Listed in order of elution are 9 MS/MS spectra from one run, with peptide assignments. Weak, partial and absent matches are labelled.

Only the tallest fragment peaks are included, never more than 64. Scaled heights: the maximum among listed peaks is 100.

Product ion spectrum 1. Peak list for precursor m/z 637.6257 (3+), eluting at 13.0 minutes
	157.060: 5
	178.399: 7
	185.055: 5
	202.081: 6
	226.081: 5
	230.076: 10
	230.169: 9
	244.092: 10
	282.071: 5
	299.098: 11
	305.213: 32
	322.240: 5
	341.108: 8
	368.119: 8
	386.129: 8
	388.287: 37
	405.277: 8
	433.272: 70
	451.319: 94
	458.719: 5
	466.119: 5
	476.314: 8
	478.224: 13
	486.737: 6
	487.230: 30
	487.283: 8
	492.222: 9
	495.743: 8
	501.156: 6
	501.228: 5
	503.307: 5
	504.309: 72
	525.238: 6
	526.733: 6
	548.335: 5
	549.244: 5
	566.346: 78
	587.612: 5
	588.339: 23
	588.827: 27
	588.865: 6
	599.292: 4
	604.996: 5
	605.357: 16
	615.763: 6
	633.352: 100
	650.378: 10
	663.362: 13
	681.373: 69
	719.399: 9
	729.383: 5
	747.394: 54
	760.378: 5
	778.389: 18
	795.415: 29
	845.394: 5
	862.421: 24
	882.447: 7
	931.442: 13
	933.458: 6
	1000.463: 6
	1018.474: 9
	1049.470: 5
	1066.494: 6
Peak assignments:
* 451.32 = y1 +K[TMTpro]
* 566.35 = y2 +D
* 681.37 = y3 +D
* 795.42 = y4 +N
* 882.45 = y5 +S
* 433.27 = b1 +[TMTpro]-Q
* 504.31 = b2 +A
* 633.35 = b3 +E
* 747.39 = b4 +N
* 862.42 = b5 +D
* 548.34 = y2-18
* 663.36 = y3-18
* 778.39 = y4-17
* 1066.49 = y7-98
* 487.28 = b2-17
* 729.38 = b4-18
* 845.39 = b5-17
* 931.44 = b6-98
* 1018.47 = b7-98
* 405.28 = a1
* 476.31 = a2
* 605.36 = a3
* 719.40 = a4
* 202.08 = internal-SN
* 226.08 = internal-EN-18
* 230.08 = internal-ND
* 244.09 = internal-EN
* 305.21 = cleaved tag
Sequence: [TMTpro]-QAENDS[Phospho]SNDDK[TMTpro] (confidence 0.95)
PTMs: a TMTpro tag on the N-terminus, phosphorylation on S6 and a TMTpro tag on K11; Formula: C61[13C]14H122N17[15N]4O34P; Bonds covered: 10 of 10; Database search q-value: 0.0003; Source protein: Serrate RNA effector molecule homolog (SRRT, Q9BXP5); Position in protein: 314-324; Taxon: Homo sapiens; Neutral mass: 1909.855 Da

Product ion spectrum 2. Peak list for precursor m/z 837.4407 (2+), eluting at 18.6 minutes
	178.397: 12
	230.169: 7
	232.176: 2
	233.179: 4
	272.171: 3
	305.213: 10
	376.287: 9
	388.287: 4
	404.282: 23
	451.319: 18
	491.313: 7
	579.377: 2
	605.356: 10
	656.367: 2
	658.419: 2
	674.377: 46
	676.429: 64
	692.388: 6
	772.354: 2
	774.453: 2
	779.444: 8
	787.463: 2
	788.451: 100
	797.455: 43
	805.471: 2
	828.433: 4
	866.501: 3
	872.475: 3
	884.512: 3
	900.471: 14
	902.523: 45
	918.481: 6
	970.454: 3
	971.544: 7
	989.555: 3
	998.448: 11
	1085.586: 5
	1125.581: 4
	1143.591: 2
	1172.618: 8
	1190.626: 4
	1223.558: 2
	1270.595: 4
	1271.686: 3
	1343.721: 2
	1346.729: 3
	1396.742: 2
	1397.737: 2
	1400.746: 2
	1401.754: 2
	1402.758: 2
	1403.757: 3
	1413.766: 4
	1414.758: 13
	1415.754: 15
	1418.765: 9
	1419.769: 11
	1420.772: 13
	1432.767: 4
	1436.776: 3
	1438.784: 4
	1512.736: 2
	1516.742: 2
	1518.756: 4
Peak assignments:
* 451.32 = y1 +K[TMTpro]
* 579.38 = y2 +Q
* 676.43 = y3 +P
* 805.47 = y4 +E
* 902.52 = y5 +P
* 1270.60 = y8 +SNS[Phospho]
* 404.28 = b1 +[TMTpro]-V
* 491.31 = b2 +S
* 605.36 = b3 +N
* 772.35 = b4 +S[Phospho]
* 998.45 = b6 +PE
* 1223.56 = b8 +PQ
* 658.42 = y3-18
* 787.46 = y4-18
* 884.51 = y5-18
* 971.54 = y6-98
* 1085.59 = y7-98
* 1172.62 = y8-98
* 674.38 = b4-98
* 900.47 = b6-98
* 1125.58 = b8-98
* 376.29 = a1
* 970.45 = a6
* 788.45 = parent-98(2+)
* 828.43 = parent-18(2+)
* 305.21 = cleaved tag
Sequence: [TMTpro]-VSNS[Phospho]PEPQK[TMTpro] (confidence 0.99)
PTMs: a TMTpro tag on the N-terminus, phosphorylation on S4 and a TMTpro tag on K9; Formula: C57[13C]14H119N14[15N]4O25P; Bonds covered: 8 of 8; Source protein: C-Jun-amino-terminal kinase-interacting protein 4 (SPAG9, O60271); Position in protein: 248-256; Taxon: Homo sapiens; Neutral mass: 1672.867 Da

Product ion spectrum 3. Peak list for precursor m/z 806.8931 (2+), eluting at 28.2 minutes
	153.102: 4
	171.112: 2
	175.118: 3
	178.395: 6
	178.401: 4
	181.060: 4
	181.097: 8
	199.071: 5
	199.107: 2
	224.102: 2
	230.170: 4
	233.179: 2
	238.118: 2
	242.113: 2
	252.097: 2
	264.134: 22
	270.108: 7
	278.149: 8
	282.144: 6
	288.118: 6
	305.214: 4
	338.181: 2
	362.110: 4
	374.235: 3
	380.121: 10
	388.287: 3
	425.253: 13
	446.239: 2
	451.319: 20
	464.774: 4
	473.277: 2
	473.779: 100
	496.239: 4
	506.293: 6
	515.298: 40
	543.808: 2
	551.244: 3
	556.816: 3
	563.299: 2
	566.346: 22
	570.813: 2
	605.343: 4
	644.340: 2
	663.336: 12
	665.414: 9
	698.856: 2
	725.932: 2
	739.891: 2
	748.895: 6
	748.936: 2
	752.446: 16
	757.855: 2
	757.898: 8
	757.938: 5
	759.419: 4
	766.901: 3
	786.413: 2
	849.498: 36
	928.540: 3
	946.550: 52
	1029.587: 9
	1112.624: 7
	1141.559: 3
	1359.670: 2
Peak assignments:
* 451.32 = y1 +K[TMTpro]
* 566.35 = y2 +D
* 665.41 = y3 +V
* 752.45 = y4 +S
* 849.50 = y5 +P
* 946.55 = y6 +P
* 473.78 = y6(2+)
* 663.34 = y9(2+) +PTT[Phospho]
* 698.86 = y10(2+) +A
* 288.12 = b3 +[Acetyl]-SSA
* 928.54 = y6-18
* 464.77 = y6-18(2+)
* 1029.59 = y7-98
* 515.30 = y7-98(2+)
* 199.07 = b2-18
* 270.11 = b3-18
* 757.90 = parent-98(2+)
* 171.11 = internal-PT-28
* 181.10 = internal-PT-18
* 199.11 = internal-PT
* 264.13 = internal-PPS-18
* 282.14 = internal-PPS
* 362.11 = internal-PTT[Phospho]-18
* 380.12 = internal-PTT[Phospho]
* 496.24 = internal-PPSVD
* 305.21 = cleaved tag
Sequence: [Acetyl]-SSAPTT[Phospho]PPSVDK[TMTpro] (confidence 0.95)
PTMs: acetylation on the N-terminus, phosphorylation on T6 and a TMTpro tag on K12; Formula: C60[13C]7H111N14[15N]2O27P; Bonds covered: 8 of 11; Source protein: Serine/threonine-protein phosphatase 2A 56 kDa regulatory subunit epsilon isoform (PPP2R5E, Q16537); Position in protein: 2-13; Taxon: Homo sapiens; Neutral mass: 1611.772 Da

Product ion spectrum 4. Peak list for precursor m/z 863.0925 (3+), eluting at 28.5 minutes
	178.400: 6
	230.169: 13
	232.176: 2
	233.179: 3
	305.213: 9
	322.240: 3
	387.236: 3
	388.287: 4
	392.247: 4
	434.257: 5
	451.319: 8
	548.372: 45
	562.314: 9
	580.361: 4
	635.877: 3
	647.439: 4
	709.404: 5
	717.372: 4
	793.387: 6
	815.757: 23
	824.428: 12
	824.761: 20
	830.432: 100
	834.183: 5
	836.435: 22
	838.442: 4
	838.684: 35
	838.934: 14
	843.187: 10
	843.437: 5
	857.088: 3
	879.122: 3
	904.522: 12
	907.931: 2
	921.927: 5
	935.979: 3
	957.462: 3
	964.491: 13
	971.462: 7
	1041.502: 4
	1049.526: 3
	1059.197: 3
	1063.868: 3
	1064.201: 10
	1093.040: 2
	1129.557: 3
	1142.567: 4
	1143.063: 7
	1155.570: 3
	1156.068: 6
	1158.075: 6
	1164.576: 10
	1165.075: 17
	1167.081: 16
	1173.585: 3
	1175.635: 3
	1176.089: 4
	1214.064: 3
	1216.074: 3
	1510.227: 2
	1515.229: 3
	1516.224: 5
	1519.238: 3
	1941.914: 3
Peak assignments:
* 451.32 = y1 +K[TMTpro]
* 548.37 = y2 +P
* 647.44 = y3 +V
* 904.52 = y5 +PC[Carbamidomethyl]
* 1175.64 = y8 +PSS
* 935.98 = y14(2+)
* 964.49 = y15(2+) +G
* 392.25 = b1 +[TMTpro]-S
* 562.31 = b3-98
* 793.39 = b13-98(2+)
* 921.93 = b15-98(2+)
* 1941.91 = b16-98
* 971.46 = b16-98(2+)
* 830.43 = parent-98(3+)
* 857.09 = parent-18(3+)
* 305.21 = cleaved tag
Sequence: [TMTpro]-STS[Phospho]GPRPGC[Carbamidomethyl]QPSSPC[Carbamidomethyl]VPK[TMTpro] (confidence 0.70); else [TMTpro]-ST[Phospho]SGPRPGC[Carbamidomethyl]QPSSPC[Carbamidomethyl]VPK[TMTpro] (confidence 0.15); else other (confidence 0.15)
Same sequence; the site is what is uncertain.
Source protein: TRAF-type zinc finger domain-containing protein 1 (TRAFD1, O14545); Position in protein: 468-485; Taxon: Homo sapiens; Neutral mass: 2586.256 Da

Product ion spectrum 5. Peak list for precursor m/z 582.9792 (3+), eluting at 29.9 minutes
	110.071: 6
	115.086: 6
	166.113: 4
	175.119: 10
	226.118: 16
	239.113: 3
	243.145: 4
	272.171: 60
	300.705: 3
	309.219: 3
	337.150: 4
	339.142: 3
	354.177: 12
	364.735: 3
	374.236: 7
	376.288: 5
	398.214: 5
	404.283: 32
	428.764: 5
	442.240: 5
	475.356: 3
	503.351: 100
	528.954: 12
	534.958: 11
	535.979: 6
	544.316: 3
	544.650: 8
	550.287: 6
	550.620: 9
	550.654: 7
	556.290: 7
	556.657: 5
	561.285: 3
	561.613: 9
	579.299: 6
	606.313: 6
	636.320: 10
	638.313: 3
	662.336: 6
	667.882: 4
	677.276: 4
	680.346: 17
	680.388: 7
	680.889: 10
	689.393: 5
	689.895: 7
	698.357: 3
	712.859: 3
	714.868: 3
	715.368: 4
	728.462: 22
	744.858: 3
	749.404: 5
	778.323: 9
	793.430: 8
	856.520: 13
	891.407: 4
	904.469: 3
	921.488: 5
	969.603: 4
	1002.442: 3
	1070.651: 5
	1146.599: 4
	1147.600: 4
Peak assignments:
* 175.12 = y1 +R
* 272.17 = y2 +P
* 677.28 = y5 +HTS[Phospho]
* 339.14 = y5(2+)
* 778.32 = y6 +T
* 891.41 = y7 +I
* 404.28 = b1 +[TMTpro]-V
* 503.35 = b2 +V
* 728.46 = b4 +PQ
* 856.52 = b5 +Q
* 969.60 = b6 +I
* 1070.65 = b7 +T
* 442.24 = y4-98
* 579.30 = y5-98
* 680.35 = y6-98
* 793.43 = y7-98
* 921.49 = y8-98
* 1002.44 = y8-17
* 1146.60 = y10-98
* 689.39 = b10-98(2+)
* 376.29 = a1
* 475.36 = a2
* 226.12 = internal-PQ
* 239.11 = internal-TH
* 354.18 = internal-PQQ
* 110.07 = imm. H
* 689.90 = b10-98(2+) 13C
* 1147.60 = y10-98 13C
Sequence: [TMTpro]-VVPQQITHTS[Phospho]PR (confidence 0.98)
PTMs: a TMTpro tag on the N-terminus and phosphorylation on S10; Formula: C67[13C]7H125N20[15N]2O24P; Bonds covered: 8 of 11; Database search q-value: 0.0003; Source protein: Histone deacetylase complex subunit SAP130 (SAP130, Q9H0E3); Position in protein: 433-444; Taxon: Homo sapiens; Neutral mass: 1745.916 Da

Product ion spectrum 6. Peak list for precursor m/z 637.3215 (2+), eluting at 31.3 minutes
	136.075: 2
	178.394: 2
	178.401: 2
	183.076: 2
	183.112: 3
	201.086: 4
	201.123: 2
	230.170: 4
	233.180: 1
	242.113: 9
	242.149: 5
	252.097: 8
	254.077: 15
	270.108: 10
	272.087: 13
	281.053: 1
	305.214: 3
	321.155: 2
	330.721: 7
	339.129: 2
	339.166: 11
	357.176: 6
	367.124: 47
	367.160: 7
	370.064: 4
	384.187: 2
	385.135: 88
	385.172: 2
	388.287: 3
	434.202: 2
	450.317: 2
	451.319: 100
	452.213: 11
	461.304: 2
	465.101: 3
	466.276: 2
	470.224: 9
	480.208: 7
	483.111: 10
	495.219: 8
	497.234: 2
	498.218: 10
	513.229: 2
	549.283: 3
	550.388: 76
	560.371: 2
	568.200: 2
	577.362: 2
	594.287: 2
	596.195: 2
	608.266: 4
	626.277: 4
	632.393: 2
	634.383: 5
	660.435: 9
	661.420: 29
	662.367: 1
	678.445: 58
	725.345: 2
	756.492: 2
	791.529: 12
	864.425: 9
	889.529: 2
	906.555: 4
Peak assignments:
* 451.32 = y1 +K[TMTpro]
* 550.39 = y2 +V
* 678.45 = y3 +Q
* 791.53 = y4 +I
* 906.56 = y5 +D
* 281.05 = b2 +[Acetyl]-AS[Phospho]
* 483.11 = b4 +SD
* 596.20 = b5 +I
* 660.44 = y3-18
* 661.42 = y3-17
* 889.53 = y5-17
* 183.08 = b2-98
* 270.11 = b3-98
* 385.14 = b4-98
* 465.10 = b4-18
* 498.22 = b5-98
* 626.28 = b6-98
* 725.35 = b7-98
* 568.20 = a5
* 242.15 = internal-IQ
* 357.18 = internal-DIQ
* 370.06 = internal-S[Phospho]SD
* 305.21 = cleaved tag
Sequence: [Acetyl]-AS[Phospho]SDIQVK[TMTpro] (confidence 0.50); else [Acetyl]-ASS[Phospho]DIQVK[TMTpro] (confidence 0.50)
Same sequence; the site is what is uncertain.
Source protein: Stathmin (STMN1, P16949); Position in protein: 2-9; Taxon: Homo sapiens; Neutral mass: 1272.628 Da

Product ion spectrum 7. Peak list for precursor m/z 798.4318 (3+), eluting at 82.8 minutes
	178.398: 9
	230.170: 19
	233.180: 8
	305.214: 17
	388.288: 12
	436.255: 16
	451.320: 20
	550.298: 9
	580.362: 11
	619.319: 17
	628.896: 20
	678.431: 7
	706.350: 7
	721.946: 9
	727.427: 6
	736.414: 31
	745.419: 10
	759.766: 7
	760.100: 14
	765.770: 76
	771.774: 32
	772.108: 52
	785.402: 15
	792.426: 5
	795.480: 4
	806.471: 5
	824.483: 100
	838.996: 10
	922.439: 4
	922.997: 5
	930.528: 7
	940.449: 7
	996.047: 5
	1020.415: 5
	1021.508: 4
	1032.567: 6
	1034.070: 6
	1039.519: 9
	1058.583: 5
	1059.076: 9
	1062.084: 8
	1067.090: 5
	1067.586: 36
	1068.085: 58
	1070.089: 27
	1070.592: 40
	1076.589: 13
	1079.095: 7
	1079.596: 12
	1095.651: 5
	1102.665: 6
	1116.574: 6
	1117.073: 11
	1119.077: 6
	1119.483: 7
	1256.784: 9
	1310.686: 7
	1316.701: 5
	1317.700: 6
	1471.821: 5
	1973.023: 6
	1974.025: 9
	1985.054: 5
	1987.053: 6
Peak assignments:
* 451.32 = y1 +K[TMTpro]
* 580.36 = y2 +E
* 727.43 = y3 +F
* 824.48 = y4 +P
* 1256.78 = y5 +K[TMTpro]
* 628.90 = y5(2+)
* 678.43 = y6(2+) +V
* 721.95 = y7(2+) +S
* 795.48 = y8(2+) +F
* 839.00 = y9(2+) +S
* 436.26 = b1 +[TMTpro]-M
* 550.30 = b2 +N
* 785.40 = b8(2+)
* 806.47 = y4-18
* 930.53 = y11-98(2+)
* 619.32 = b3-98
* 706.35 = b4-98
* 940.45 = b6-98
* 1020.42 = b6-18
* 1039.52 = b7-98
* 1119.48 = b7-18
* 1471.82 = b8-98
* 736.41 = b8-98(2+)
* 923.00 = b11-98(2+)
* 765.77 = parent-98(3+)
* 792.43 = parent-18(3+)
* 305.21 = cleaved tag
Sequence: [TMTpro]-MNS[Phospho]SFSVK[TMTpro]PFEK[TMTpro] (confidence 0.95)
PTMs: a TMTpro tag on the N-terminus, phosphorylation on S3, a TMTpro tag on K8 and a TMTpro tag on K12; Formula: C87[13C]21H173N18[15N]6O31PS; Bonds covered: 11 of 11; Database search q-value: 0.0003; Source protein: C-myc promoter-binding protein (DENND4A, Q7Z401); Position in protein: 1149-1160; Taxon: Homo sapiens; Neutral mass: 2392.274 Da

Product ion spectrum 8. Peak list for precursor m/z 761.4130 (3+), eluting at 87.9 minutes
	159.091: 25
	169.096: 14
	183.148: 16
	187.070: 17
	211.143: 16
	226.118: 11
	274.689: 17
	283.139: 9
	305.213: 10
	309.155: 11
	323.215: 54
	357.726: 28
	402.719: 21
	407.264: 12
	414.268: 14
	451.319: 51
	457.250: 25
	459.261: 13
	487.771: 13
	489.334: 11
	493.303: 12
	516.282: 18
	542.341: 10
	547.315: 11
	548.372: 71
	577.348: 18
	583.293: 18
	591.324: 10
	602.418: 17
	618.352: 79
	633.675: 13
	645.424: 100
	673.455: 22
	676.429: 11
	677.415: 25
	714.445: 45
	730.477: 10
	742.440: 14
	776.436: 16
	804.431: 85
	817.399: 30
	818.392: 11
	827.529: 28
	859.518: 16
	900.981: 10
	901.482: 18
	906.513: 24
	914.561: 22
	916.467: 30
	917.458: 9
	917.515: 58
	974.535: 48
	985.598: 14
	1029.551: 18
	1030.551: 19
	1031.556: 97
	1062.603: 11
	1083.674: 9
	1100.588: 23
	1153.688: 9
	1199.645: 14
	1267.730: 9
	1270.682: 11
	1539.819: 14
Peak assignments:
* 451.32 = y1 +K[TMTpro]
* 548.37 = y2 +P
* 274.69 = y2(2+)
* 645.42 = y3 +P
* 323.22 = y3(2+)
* 547.32 = b4
* 618.35 = b5 +A
* 804.43 = b6 +W
* 917.52 = b7 +L
* 974.54 = b8 +G
* 1031.56 = b9 +G
* 1199.65 = b11 +PA
* 1270.68 = b12 +A
* 714.45 = y4-98
* 357.73 = y4-98(2+)
* 827.53 = y5-98
* 414.27 = y5-98(2+)
* 914.56 = y6-98
* 985.60 = y7-98
* 493.30 = y7-98(2+)
* 1153.69 = y9-98
* 577.35 = y9-98(2+)
* 1267.73 = y11-98
* 1539.82 = b15-98
* 776.44 = a6
* 169.10 = internal-PA
* 226.12 = internal-GPA
* 283.14 = internal-GGPA
* 159.09 = imm. W
* 305.21 = cleaved tag
Sequence: [TMTpro]-GGAGAWLGGPAASLS[Phospho]PPK[TMTpro] (confidence 0.99)
PTMs: a TMTpro tag on the N-terminus, phosphorylation on S15 and a TMTpro tag on K18; Formula: C88[13C]14H163N22[15N]4O30P; Bonds covered: 11 of 17; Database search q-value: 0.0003; Source protein: snRNA-activating protein complex subunit 4 (SNAPC4, Q5SXM2); Position in protein: 585-602; Taxon: Homo sapiens; Neutral mass: 2281.217 Da

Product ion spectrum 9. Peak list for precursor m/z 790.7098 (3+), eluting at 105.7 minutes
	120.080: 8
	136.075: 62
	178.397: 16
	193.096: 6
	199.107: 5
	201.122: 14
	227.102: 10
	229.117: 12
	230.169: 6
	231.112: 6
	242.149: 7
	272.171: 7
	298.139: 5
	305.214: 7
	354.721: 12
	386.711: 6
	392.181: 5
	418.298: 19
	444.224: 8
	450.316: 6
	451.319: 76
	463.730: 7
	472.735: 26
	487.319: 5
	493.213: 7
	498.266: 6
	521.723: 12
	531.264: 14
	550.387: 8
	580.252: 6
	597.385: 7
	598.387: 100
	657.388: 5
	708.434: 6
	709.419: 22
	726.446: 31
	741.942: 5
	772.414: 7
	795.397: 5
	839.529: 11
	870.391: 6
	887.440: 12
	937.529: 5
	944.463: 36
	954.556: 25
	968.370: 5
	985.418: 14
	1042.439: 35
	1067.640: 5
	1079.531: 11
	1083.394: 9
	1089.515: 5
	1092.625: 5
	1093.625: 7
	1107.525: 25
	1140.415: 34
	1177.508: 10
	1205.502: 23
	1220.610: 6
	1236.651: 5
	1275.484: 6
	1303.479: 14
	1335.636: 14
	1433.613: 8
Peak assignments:
* 451.32 = y1 +K[TMTpro]
* 598.39 = y2 +F
* 726.45 = y3 +Q
* 839.53 = y4 +L
* 954.56 = y5 +D
* 1067.64 = y6 +I
* 418.30 = b1 +[TMTpro]-L
* 968.37 = b5
* 1083.39 = b6 +D
* 1140.42 = b7 +G
* 1303.48 = b8 +Y
* 708.43 = y3-18
* 709.42 = y3-17
* 937.53 = y5-17
* 487.32 = b2-98
* 870.39 = b5-98
* 985.42 = b6-98
* 1042.44 = b7-98
* 1205.50 = b8-98
* 1433.61 = b10-98
* 1275.48 = a8
* 201.12 = internal-ID-28
* 229.12 = internal-ID
* 242.15 = internal-LQ
* 392.18 = internal-YID
* 120.08 = imm. F
* 136.08 = imm. Y
* 305.21 = cleaved tag
Sequence: [TMTpro]-LS[Phospho]S[Phospho]TDDGYIDLQFK[TMTpro] (confidence 0.70); else [TMTpro]-LS[Phospho]ST[Phospho]DDGYIDLQFK[TMTpro] (confidence 0.20); else [TMTpro]-LSS[Phospho]T[Phospho]DDGYIDLQFK[TMTpro] (confidence 0.10)
Same sequence; the site is what is uncertain.
Source protein: Transmembrane protein 230 (TMEM230, Q96A57); Position in protein: 22-35; Taxon: Homo sapiens; Neutral mass: 2369.108 Da

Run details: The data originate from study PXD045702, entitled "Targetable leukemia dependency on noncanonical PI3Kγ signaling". Derived from Homo sapiens. Urea lysis, reduction/alkylation, LysC/trypsin digestion, TMTpro-18plex labelling, Fe-NTA phosphopeptide enrichment (mini-phos), StageTip desalting; nanoLC on Accucore C18 column, Orbitrap Fusion Lumos with FAIMSpro, high-resolution MS2. Experimental condition: extract: phosphopeptide enrichment (Fe-NTA). The sample was digested using trypsin. Spectra from Orbitrap Fusion Lumos, fragmentation method HCD.